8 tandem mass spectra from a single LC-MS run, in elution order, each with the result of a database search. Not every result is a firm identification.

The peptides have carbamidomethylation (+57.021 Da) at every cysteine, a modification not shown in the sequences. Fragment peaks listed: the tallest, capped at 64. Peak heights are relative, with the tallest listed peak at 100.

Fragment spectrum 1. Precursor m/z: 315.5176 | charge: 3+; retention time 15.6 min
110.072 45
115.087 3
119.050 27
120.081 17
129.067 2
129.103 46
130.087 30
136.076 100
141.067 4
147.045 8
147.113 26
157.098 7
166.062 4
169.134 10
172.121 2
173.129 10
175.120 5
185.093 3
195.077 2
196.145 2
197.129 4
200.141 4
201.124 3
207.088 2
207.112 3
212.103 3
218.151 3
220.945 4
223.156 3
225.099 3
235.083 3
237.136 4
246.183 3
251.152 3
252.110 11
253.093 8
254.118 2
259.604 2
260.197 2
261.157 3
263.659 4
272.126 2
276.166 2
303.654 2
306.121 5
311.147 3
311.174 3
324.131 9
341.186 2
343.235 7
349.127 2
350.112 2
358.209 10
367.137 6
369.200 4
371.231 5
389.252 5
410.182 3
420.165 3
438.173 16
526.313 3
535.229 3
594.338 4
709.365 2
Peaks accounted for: 147.113 [y1], 218.151 [y2], 526.313 [b4], 263.659 [b4^2], 129.103 [y1-H2O], 130.087 [y1-NH3], 200.141 [y2-H2O], 201.124 [y2-NH3], 709.365 [b6-H2O], 110.072 [imm. H], 120.081 [imm. F]
Match: KLHFSNAK - 0.80

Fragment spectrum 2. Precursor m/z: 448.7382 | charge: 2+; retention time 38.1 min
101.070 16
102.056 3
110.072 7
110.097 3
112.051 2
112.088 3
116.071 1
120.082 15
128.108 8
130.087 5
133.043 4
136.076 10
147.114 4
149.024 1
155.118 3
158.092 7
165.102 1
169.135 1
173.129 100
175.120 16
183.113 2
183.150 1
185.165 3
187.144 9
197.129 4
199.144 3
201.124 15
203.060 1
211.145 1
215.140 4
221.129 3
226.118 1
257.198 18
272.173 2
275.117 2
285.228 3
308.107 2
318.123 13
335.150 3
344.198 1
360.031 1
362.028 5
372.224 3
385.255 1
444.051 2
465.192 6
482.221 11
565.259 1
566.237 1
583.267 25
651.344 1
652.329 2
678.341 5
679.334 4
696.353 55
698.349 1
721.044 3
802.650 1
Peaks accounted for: 175.120 [y1], 335.150 [y2], 482.221 [y3], 583.267 [y4], 696.353 [y5], 201.124 [b2], 158.092 [y1-NH3], 318.123 [y2-NH3], 465.192 [y3-NH3], 565.259 [y4-H2O], 566.237 [y4-NH3], 678.341 [y5-H2O], 183.113 [b2-H2O], 173.129 [a2], 187.144 [internal LT-CO], 197.129 [internal LT-H2O], 215.140 [internal LT], 308.107 [internal FC], 112.088 [imm. R-NH3], 120.082 [imm. F], 133.043 [imm. C(cam)]
Match: TVLTFCR - 0.99
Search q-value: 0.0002
Stretches of unproven order: T1-V2

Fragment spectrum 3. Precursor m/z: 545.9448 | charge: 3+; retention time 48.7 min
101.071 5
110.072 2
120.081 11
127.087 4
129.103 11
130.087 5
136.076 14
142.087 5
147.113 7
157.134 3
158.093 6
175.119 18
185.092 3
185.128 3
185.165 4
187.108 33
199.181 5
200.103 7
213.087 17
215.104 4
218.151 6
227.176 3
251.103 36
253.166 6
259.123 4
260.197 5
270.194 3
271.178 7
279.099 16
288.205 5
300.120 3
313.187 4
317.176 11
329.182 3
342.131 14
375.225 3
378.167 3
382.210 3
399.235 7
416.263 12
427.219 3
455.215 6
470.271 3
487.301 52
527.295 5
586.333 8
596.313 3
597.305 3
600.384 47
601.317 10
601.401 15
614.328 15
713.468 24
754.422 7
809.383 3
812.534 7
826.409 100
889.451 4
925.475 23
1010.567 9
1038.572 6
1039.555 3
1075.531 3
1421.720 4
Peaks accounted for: 147.113 [y1], 218.151 [y2], 1421.720 [y12], 215.104 [b2], 129.103 [y1-H2O], 130.087 [y1-NH3], 329.182 [y3-H2O], 187.108 [a2], 136.076 [imm. Y]
Match: DVVDRVYANAWEAK - 0.60

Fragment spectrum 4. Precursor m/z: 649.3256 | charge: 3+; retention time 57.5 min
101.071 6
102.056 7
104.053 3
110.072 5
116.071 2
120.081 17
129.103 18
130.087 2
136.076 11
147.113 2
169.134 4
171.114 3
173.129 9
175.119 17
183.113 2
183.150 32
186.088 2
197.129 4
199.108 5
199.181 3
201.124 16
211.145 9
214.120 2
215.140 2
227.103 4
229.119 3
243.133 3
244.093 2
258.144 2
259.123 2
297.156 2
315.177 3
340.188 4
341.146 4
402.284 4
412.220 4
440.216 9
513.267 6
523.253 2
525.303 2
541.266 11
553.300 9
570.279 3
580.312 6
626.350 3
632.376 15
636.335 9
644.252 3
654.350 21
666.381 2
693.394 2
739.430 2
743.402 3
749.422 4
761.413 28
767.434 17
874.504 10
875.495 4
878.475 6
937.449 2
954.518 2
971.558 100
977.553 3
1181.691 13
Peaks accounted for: 175.119 [y1], 580.312 [y4], 693.394 [y5], 878.475 [y7], 644.252 [b6], 129.103 [a2], 258.144 [a3], 101.071 [imm. Q], 102.056 [imm. E], 136.076 [imm. Y]
Match: VGEQDDPVEVGQIELYR - 0.90
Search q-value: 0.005
Stretches of unproven order: V1-D6, P7-V10, G11-Q12, E14-Y16
Looks chimeric with: TPEGGVLIPIPIETEVKR [z=3] - 199.108 [b2], 402.284 [y3], 541.266 [b6], 632.376 [y5], 654.350 [b7], 761.413 [y6], 767.434 [b8], 874.504 [y7], 971.558 [y8], 1181.691 [y10]

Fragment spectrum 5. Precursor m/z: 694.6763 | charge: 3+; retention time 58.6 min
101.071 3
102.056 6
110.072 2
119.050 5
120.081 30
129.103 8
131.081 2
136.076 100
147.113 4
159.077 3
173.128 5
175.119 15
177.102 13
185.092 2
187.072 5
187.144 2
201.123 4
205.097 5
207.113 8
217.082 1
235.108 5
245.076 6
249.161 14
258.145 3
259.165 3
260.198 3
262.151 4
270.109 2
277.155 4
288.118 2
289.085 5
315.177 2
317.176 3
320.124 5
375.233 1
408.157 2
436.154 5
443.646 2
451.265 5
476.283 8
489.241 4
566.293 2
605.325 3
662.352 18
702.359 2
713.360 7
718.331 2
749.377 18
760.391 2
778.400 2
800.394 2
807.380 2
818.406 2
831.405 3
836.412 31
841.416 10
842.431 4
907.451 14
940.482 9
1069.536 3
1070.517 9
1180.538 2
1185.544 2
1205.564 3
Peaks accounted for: 175.119 [y1], 262.151 [y2], 375.233 [y3], 476.283 [y4], 605.325 [y5], 662.352 [y6], 749.377 [y7], 836.412 [y8], 907.451 [y9], 1070.517 [y10], 277.155 [b2], 778.400 [b7], 818.406 [y8-H2O], 760.391 [b7-H2O], 249.161 [a2], 131.081 [internal AS-CO], 159.077 [internal AS], 173.128 [internal IS-CO], 187.072 [internal GE], 201.123 [internal IS], 207.113 [internal YA-CO], 235.108 [internal YA], 270.109 [internal GET-H2O], 288.118 [internal GET], 102.056 [imm. E], 136.076 [imm. Y]
Match: YLGETTLYAYASSGETISR - 0.99
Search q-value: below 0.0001
Stretches of unproven order: Y1-L2, G3-L7, Y8-A9

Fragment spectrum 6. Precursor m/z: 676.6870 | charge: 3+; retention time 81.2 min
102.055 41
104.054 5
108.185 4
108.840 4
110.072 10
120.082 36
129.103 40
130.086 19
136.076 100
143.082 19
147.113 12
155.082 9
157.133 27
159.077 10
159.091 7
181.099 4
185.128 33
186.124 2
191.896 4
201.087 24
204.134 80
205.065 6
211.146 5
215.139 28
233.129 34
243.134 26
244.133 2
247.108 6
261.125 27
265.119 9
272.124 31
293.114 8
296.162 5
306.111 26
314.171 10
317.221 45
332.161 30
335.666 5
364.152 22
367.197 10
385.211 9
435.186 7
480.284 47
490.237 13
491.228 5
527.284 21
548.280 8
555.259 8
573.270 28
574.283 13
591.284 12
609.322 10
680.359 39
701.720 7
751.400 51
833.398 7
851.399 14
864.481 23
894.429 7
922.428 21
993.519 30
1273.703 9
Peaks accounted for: 147.113 [y1], 204.134 [y2], 317.221 [y3], 480.284 [y4], 609.322 [y5], 680.359 [y6], 751.400 [y7], 864.481 [y8], 993.519 [y9], 159.077 [b2], 306.111 [b3], 490.237 [b5], 591.284 [b6], 851.399 [b8], 922.428 [b9], 129.103 [y1-H2O], 130.086 [y1-NH3], 186.124 [y2-H2O], 296.162 [y5-H2O^2], 367.197 [y7-H2O^2], 527.284 [b6-CH4SO], 573.270 [b6-H2O], 833.398 [b8-H2O], 143.082 [internal AA], 157.133 [internal LA-CO], 185.128 [internal LA], 201.087 [internal AE], 205.065 [internal GM[+15.9949]], 215.139 [internal IE-CO], 243.134 [internal IE], 261.125 [internal M[+15.9949]L], 265.119 [internal EY-CO], 272.124 [internal AAE], 293.114 [internal EY], 314.171 [internal AIE], 332.161 [internal M[+15.9949]LA], 364.152 [internal AEY], 385.211 [internal ELAA], 435.186 [internal AAEY], 102.055 [imm. E], 104.054 [imm. M], 136.076 [imm. Y]
Match: TGM[+15.9949]LATPYAIELAAEYLGK - 0.99
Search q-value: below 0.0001
Stretches of unproven order: T1-G2, L4-A5, P7-Y8

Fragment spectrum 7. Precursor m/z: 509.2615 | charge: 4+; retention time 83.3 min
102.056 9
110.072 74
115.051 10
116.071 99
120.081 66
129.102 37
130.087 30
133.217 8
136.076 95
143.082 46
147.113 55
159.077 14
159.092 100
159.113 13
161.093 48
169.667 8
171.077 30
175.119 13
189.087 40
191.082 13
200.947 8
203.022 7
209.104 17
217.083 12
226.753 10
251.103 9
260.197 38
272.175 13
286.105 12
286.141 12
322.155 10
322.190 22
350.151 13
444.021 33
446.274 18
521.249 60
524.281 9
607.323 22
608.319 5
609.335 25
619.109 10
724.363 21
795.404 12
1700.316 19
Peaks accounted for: 147.113 [y1], 260.197 [y2], 446.274 [y3], 609.335 [y4], 189.087 [b2], 724.363 [b7], 795.404 [b8], 129.102 [y1-H2O], 130.087 [y1-NH3], 171.077 [b2-H2O], 286.105 [b3-H2O], 161.093 [a2], 209.104 [internal HA], 217.083 [internal TD], 286.141 [internal DAV], 322.155 [internal YW-CO], 322.190 [internal IHA], 350.151 [internal YW], 110.072 [imm. H], 136.076 [imm. Y], 159.092 [imm. W]
Match: STDAVIHALVSDTDYWIK - 0.90
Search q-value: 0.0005
Stretches of unproven order: S1-T2, D3-H7, L9-D14

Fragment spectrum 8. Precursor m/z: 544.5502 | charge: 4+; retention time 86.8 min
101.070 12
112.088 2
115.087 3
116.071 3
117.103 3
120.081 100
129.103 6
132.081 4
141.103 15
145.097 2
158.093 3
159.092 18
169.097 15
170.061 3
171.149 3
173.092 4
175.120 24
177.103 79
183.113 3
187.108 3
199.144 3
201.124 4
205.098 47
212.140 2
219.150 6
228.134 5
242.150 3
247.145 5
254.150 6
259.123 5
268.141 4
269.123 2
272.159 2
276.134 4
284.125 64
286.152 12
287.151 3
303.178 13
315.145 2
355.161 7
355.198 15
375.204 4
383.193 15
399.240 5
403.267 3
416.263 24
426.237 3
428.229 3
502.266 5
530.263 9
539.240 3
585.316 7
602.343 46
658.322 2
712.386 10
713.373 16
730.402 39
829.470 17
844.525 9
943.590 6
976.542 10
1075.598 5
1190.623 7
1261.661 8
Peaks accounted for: 403.267 [y4], 844.525 [y8], 943.590 [y9], 129.103 [y1-H2O], 101.070 [imm. Q]
Match: GCSTEDIVVTAVVTLVQAGKK - 0.60

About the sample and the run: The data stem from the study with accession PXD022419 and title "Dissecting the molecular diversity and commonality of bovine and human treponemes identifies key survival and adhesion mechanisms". Experimental condition: material: cell pellet. The peptides result from digestion with trypsin. Note that the instrument was Q Exactive.